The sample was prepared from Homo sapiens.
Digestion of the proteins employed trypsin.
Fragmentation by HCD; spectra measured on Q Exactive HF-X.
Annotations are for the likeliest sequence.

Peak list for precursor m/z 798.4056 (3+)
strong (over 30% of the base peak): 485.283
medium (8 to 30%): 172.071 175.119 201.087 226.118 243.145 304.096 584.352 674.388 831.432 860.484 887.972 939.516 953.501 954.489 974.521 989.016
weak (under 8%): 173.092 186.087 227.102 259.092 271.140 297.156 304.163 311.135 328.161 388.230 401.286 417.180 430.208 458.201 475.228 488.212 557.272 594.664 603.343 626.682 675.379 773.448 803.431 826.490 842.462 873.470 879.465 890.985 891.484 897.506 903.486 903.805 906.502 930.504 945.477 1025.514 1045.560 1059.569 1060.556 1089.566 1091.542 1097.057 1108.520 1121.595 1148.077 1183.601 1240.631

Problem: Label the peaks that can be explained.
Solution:
- y_1, 175.119
- y_3, 401.286
- y_5, 603.343
- y_6, 674.388
- y_7, 773.448
- y_8, 860.484
- y_10, 1059.569
- y_15++, 831.432
- y_16++, 887.972
- y_17++, 953.501
- y_18++, 989.016
- y_19++, 1045.560
- y_20++, 1097.057
- b_2, 201.087
- b_3, 304.096
- b_4, 417.180
- b_5, 488.212
- b_9, 945.477
- b_10, 1108.520
- y_8-H2O, 842.462
- y_16-NH3++, 879.465
- a_2, 173.092

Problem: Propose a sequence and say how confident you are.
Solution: AECLAMLGRYPEAQSVASDILR
ID confidence: almost certain
Other contenders: none found

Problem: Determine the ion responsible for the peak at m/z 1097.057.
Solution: The identity of the m/z 1097.057 peak is y_20++: the last 20 residues (CLAMLGRYPEAQSVASDILR), charge 2+.

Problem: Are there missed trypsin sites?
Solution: 1 missed: after R9.

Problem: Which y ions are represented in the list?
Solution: y1, y3, y5, y6, y7, y8, y10, y15, y16, y17, y18, y19 and y20.